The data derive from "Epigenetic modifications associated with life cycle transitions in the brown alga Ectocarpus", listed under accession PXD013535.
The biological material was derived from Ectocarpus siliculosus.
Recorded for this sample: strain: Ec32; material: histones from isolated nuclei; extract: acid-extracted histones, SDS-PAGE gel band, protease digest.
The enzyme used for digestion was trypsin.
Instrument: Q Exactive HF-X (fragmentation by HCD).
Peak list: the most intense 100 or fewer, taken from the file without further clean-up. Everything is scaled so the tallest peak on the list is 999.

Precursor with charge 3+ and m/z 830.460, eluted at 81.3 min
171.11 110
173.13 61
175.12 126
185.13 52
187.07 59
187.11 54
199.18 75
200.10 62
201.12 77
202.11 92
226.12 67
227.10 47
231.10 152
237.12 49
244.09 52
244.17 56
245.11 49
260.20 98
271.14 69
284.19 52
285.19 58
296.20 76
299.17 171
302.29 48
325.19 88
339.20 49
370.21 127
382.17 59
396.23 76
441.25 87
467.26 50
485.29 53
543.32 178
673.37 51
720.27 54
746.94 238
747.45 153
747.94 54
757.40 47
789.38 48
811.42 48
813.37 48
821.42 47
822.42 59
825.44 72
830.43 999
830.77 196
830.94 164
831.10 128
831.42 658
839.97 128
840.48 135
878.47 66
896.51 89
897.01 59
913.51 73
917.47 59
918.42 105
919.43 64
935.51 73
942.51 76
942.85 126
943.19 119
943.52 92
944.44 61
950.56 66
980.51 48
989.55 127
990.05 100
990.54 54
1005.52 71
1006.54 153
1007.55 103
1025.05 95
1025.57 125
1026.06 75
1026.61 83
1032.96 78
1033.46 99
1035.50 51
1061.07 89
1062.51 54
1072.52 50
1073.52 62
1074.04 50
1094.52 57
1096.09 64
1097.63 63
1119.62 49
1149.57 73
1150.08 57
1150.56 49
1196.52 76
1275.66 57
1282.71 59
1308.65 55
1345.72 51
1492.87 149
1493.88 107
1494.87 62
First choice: GIQAAAGELGEPLNAAIEKLPADLK
Confidence in the match: 99%
Molecular formula: C110H185N29O36 | Monoisotopic mass: 2488.3537 Da | Cleavages seen: 12 of 24 | Protein's organism: Ectocarpus siliculosus | Precursor neutral mass: 2488.358 Da | Order not fixed by the main ion series: G1-I2, G7-E8, G10-E11, P12-L13, N14-A16, I17-L20, P21-D23, L24-K25
Assigned peaks: 171.11 (b2), 200.10 (internal AAG), 260.20 (y2), 271.14 (internal QAA), 299.17 (b3), 325.19 (internal PLN), 370.21 (b4), 396.23 (internal PLNA), 441.25 (b5), 467.26 (internal PLNAA), 543.32 (y5), 746.94 (y14++), 747.45 (y14++ isotope), 811.42 (b9), 839.97 (y16++), 840.48 (y16++ isotope), 896.51 (y17++), 897.01 (y17++ isotope), 989.55 (y19++), 990.05 (y19++ isotope), 990.54 (y19++ 2nd isotope), 1025.05 (y20++), 1026.61 (y9), 1096.09 (y22++), 1282.71 (y12), 1492.87 (y14), 1493.88 (y14 isotope), 1494.87 (y14 2nd isotope)